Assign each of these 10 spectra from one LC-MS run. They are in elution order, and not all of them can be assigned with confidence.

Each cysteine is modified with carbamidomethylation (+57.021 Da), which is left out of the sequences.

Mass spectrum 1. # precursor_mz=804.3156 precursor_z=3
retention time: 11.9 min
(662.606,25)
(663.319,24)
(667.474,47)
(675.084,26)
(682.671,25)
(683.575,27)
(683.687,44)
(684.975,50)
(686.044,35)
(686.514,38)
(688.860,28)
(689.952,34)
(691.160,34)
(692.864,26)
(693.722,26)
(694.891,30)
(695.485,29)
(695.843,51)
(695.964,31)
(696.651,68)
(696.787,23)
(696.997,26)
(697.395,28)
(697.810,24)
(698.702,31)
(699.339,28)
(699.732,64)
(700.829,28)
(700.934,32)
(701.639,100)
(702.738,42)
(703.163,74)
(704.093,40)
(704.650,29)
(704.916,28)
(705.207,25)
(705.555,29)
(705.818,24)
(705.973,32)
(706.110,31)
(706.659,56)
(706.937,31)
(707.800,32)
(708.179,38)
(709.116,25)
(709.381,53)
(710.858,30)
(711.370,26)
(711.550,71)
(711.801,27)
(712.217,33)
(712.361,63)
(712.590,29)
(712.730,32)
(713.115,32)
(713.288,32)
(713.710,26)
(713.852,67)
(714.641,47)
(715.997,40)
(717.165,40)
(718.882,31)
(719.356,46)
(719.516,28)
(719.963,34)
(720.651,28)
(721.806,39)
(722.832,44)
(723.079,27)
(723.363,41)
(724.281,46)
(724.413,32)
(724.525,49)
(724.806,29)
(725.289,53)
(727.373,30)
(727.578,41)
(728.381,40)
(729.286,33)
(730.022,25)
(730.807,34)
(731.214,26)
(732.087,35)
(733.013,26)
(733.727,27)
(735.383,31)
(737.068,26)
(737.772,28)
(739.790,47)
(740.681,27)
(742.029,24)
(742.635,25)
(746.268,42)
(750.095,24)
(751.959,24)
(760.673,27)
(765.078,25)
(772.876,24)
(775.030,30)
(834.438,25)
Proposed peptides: unassigned
Precursor neutral mass: 2409.925 Da

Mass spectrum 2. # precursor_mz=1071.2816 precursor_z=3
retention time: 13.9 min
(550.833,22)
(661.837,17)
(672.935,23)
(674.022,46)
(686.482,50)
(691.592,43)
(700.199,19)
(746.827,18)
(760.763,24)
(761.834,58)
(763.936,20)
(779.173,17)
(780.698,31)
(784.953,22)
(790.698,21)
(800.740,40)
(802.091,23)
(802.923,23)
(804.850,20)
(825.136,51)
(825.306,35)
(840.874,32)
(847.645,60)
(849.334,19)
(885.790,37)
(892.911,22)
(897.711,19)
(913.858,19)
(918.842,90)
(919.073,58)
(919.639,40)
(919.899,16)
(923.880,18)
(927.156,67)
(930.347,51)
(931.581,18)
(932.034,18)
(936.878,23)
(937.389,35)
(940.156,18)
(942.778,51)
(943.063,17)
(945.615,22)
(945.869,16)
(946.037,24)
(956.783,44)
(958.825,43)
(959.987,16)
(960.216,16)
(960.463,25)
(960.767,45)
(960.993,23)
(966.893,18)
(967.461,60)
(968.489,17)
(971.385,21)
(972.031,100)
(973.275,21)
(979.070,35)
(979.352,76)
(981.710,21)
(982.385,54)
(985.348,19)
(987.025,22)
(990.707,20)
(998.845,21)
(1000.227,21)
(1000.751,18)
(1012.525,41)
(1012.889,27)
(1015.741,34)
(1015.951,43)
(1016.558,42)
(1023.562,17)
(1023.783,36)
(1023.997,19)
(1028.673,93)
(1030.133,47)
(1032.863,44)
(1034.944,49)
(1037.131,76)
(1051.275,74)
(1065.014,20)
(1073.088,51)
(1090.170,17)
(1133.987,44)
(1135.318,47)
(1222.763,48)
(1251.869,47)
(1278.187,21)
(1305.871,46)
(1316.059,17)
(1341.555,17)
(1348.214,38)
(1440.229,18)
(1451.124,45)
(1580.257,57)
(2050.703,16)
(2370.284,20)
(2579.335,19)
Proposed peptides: unassigned
Precursor neutral mass: 3210.823 Da

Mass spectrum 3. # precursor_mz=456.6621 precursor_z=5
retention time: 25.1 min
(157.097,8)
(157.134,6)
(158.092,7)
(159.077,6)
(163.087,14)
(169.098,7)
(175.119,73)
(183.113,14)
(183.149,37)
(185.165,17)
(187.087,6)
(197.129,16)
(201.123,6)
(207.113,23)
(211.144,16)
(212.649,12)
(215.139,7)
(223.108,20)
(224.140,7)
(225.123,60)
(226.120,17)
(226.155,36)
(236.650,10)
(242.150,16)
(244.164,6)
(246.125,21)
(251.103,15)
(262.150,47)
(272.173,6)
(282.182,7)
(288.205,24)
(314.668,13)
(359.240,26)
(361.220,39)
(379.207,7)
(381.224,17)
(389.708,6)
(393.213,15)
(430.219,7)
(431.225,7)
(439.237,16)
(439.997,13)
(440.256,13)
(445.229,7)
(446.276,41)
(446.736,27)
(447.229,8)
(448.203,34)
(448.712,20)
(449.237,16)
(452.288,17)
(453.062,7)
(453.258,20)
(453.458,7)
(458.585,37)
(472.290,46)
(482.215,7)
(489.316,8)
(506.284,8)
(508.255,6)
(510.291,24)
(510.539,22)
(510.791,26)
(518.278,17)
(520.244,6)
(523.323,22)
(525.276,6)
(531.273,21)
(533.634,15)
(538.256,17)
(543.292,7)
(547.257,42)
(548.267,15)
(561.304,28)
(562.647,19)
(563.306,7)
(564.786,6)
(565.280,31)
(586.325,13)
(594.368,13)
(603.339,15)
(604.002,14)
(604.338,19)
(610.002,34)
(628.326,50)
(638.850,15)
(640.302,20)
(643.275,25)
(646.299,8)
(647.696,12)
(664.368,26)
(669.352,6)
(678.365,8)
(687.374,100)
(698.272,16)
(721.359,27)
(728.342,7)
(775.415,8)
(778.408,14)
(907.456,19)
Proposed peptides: no reliable match
Precursor neutral mass: 2278.274 Da

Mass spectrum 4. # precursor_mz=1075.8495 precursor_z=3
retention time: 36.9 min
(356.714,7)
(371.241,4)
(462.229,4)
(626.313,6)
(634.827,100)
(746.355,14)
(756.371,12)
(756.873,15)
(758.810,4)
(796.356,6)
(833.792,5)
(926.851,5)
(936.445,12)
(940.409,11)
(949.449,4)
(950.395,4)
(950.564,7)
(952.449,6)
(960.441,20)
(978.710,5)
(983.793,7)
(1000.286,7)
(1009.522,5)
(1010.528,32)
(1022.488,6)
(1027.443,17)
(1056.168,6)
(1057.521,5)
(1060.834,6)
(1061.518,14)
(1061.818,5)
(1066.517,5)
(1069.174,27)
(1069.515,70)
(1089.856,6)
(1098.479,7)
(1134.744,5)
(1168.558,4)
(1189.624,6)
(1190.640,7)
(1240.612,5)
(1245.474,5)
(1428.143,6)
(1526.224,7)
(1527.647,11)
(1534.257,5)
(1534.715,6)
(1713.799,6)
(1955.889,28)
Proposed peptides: no reliable match
Precursor neutral mass: 3224.527 Da

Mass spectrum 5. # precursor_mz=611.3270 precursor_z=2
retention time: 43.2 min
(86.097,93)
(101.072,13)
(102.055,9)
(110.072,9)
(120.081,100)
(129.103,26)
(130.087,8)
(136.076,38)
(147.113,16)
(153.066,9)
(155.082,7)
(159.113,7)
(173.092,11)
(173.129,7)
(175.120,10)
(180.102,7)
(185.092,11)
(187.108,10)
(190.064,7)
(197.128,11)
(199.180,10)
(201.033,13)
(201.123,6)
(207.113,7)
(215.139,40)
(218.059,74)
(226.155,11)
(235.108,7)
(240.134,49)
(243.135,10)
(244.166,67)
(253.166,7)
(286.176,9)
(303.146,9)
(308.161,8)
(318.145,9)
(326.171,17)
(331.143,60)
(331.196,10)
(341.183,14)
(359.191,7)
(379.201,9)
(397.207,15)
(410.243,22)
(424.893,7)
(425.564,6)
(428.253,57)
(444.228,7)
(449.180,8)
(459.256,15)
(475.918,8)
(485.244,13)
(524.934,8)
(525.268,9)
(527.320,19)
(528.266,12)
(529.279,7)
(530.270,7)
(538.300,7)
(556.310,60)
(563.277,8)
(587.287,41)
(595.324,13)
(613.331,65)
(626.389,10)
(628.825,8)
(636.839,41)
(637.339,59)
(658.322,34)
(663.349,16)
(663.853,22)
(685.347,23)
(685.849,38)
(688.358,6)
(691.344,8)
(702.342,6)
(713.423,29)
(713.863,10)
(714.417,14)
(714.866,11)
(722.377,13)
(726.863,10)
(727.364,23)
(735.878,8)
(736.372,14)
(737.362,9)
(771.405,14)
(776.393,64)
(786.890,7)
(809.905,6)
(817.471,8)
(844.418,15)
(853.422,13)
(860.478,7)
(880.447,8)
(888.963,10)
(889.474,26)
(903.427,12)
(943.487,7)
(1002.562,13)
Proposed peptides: no reliable match
Precursor neutral mass: 1220.639 Da

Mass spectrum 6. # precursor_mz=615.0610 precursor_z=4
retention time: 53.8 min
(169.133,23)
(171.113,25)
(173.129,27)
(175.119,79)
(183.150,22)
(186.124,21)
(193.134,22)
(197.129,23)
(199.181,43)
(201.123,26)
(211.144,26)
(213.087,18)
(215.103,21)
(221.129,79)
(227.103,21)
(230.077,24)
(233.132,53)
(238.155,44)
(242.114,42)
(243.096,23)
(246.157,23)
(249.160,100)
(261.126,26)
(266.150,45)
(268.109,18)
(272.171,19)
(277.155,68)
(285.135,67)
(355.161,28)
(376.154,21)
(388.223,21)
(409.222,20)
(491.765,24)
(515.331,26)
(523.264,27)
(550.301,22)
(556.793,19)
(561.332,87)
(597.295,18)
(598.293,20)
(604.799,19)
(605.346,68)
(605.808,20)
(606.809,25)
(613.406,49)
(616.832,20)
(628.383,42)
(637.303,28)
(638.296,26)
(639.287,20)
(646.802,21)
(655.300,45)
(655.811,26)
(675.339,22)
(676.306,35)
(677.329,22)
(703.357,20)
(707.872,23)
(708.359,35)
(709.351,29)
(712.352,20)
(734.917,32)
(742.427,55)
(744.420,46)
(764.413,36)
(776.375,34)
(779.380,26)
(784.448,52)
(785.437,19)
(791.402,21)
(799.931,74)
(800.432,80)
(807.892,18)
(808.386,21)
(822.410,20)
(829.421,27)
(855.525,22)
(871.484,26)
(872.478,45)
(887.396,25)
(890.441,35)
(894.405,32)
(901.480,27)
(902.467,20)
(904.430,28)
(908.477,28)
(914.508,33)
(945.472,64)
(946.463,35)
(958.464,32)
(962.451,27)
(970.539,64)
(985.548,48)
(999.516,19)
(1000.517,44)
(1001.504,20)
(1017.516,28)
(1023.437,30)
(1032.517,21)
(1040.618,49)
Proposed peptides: unidentified
Precursor neutral mass: 2456.215 Da

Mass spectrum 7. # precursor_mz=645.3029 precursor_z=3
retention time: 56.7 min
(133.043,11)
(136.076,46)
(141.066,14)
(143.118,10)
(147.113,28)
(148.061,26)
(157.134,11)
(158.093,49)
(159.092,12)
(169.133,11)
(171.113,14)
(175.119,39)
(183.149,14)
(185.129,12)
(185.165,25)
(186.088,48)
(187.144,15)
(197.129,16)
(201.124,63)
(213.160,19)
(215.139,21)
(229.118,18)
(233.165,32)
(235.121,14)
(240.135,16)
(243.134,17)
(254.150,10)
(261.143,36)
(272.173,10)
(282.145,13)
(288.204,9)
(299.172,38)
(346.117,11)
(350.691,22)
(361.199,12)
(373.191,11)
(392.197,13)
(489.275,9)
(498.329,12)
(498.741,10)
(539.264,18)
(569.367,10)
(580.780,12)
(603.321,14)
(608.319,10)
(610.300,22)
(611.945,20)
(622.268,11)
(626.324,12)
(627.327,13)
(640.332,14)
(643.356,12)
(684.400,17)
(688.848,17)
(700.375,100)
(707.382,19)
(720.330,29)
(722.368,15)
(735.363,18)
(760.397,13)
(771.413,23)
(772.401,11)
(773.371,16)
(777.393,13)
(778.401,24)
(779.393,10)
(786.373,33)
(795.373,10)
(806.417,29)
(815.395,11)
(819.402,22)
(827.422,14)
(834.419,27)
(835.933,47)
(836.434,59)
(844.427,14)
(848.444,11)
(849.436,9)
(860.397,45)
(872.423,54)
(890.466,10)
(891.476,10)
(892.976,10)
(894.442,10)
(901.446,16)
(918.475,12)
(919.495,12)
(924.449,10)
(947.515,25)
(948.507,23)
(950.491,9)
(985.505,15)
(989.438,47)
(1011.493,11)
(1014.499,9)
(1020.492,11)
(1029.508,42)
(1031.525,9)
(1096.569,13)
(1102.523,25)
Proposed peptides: unidentified
Precursor neutral mass: 1932.887 Da

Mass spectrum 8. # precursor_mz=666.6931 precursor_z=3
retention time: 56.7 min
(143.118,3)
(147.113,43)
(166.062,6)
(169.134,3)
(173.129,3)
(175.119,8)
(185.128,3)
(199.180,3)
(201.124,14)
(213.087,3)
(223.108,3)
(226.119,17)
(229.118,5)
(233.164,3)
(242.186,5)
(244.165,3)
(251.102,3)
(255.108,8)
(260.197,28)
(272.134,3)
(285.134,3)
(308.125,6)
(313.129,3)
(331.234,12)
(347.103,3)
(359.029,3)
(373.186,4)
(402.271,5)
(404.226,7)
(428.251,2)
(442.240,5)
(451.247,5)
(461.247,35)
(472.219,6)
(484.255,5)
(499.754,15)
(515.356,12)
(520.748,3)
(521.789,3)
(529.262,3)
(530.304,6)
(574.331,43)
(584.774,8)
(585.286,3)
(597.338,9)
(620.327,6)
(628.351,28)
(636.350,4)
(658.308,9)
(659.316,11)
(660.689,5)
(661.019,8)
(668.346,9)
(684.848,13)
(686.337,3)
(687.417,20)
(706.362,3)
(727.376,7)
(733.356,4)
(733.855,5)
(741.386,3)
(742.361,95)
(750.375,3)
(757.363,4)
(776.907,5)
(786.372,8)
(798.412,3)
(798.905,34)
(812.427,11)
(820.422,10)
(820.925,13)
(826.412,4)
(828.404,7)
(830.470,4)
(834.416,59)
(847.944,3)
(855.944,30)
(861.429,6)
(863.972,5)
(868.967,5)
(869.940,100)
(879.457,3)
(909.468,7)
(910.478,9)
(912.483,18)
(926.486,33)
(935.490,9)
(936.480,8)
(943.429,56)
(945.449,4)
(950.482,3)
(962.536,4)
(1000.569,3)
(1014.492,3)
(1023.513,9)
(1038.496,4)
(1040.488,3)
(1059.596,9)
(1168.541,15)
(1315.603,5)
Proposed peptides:
#1 DRVQVERDGLAEDLAALK (prob. 99%)
Elemental formula: C84H144N26O30
Calculated monoisotopic mass: 1997.0542 Da
Precursor mass error: +1.7 ppm
Precursor neutral mass: 1997.057 Da
Order taken from the database: V3-E6, G9-L10
Assignments: 147.113 [y1], 185.128 [int LA], 201.124 [int VE-CO], 229.118 [int VE], 242.186 [y2-H2O], 255.108 [b2-NH3], 260.197 [y2], 272.134 [b2], 331.234 [y3], 402.271 [y4], 442.240 [b7^2], 499.754 [b8^2], 515.356 [y5], 620.327 [b11^2], 628.351 [y17^3], 636.350 [y12^2], 660.689 [parent-H2O^3], 661.019 [parent-NH3^3], 684.848 [b12^2], 727.376 [b6], 733.356 [b13-H2O^2], 733.855 [b13-NH3^2], 742.361 [b13^2], 798.905 [b14^2], 830.470 [y8], 834.416 [b15^2], 861.429 [b16-NH3^2], 863.972 [y16^2], 869.940 [b16^2], 926.486 [b17^2], 1000.569 [y10], 1038.496 [b9-NH3]

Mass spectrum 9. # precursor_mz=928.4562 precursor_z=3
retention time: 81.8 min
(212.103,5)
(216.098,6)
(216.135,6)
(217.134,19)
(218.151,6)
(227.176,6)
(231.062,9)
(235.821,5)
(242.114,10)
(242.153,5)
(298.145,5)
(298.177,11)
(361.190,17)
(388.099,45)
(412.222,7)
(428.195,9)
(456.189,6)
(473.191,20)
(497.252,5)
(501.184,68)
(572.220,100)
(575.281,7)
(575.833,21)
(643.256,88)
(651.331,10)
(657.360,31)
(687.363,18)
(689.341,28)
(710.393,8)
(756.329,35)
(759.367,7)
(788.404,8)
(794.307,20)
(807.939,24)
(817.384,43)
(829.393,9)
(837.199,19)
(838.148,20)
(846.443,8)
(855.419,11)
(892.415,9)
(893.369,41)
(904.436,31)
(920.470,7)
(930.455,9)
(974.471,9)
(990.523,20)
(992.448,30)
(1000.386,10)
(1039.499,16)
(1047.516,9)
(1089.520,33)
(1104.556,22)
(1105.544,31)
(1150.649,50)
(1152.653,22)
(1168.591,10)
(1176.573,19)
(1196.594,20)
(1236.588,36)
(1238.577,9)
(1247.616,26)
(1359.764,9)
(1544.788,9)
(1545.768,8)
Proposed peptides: no reliable match
Precursor neutral mass: 2782.347 Da

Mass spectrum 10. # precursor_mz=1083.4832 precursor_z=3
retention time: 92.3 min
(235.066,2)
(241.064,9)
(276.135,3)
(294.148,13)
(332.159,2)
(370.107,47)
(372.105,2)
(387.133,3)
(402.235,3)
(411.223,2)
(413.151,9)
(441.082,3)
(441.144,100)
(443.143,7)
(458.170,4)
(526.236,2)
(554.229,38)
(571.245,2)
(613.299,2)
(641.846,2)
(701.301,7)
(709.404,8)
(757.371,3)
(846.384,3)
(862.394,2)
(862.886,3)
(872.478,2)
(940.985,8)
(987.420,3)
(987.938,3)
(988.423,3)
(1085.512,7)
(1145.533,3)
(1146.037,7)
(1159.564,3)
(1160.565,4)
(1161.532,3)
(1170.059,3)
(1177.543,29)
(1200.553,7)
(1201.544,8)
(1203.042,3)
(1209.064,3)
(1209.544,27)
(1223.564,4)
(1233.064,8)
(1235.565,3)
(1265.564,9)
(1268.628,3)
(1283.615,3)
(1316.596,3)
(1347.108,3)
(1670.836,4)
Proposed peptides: no peptide assigned
Precursor neutral mass: 3247.428 Da

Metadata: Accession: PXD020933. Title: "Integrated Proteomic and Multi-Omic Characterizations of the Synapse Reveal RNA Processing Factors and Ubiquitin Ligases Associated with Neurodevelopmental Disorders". Organisms in this study: Homo sapiens and Mus musculus. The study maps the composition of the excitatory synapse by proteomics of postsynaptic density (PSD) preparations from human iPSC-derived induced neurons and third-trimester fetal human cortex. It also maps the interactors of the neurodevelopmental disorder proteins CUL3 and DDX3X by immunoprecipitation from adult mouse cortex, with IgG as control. Sample details: strain: hiPSC-derived induced neurons; material: induced neurons; time: 3 weeks; extract: postsynaptic density fraction. Peptides were produced with trypsin as the protease. Spectra were acquired by HCD fragmentation; the instrument was Q Exactive.